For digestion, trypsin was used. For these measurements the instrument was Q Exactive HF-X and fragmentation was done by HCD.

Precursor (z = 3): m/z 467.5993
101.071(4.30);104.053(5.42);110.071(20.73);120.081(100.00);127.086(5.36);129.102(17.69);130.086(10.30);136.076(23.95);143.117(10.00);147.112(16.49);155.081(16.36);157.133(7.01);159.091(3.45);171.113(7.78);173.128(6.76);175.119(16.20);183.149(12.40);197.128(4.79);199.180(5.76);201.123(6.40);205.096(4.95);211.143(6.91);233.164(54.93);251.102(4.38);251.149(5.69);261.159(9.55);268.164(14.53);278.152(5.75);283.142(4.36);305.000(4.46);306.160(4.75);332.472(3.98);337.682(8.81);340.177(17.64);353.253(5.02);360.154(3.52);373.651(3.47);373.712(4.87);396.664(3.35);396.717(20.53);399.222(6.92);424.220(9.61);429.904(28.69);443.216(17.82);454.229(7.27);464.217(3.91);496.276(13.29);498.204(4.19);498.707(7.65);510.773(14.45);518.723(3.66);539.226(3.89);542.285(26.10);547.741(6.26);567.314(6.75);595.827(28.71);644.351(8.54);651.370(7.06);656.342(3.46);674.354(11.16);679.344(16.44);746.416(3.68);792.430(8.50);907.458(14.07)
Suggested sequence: no peptide assigned
Observed mass: 1399.776 Da